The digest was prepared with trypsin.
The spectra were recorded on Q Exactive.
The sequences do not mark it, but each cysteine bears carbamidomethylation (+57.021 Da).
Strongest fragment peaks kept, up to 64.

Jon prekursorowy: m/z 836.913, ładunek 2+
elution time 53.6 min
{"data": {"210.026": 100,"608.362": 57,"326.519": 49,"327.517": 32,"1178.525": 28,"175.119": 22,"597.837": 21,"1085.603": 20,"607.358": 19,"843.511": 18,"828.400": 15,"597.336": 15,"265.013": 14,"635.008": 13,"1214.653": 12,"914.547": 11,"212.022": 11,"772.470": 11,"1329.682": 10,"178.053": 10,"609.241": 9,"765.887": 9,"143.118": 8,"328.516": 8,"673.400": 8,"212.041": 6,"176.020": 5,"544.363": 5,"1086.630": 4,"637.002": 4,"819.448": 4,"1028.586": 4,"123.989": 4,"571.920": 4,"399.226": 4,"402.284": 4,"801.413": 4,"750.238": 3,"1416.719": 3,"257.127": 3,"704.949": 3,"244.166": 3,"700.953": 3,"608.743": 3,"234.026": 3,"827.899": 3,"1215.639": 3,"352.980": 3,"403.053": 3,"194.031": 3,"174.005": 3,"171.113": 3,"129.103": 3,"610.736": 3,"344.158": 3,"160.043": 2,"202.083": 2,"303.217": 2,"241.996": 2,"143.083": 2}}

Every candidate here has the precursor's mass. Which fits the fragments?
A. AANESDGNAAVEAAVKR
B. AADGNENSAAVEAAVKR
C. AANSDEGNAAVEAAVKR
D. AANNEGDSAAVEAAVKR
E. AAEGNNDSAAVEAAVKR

Answer: C

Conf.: firm
Assignments:
b2 143.083
y1 175.119
b3 257.127
y2 303.217
b4 344.158
y3 402.284
y5 544.363
y6 673.400
y15 2+ 765.887
y7 772.470
y16 2+ 801.413
precursor-NH3 2+ 828.400
y8 843.511
y9 914.547
y10 1028.586
y11 1085.603
y12 1214.653
y13 1329.682
y14 1416.719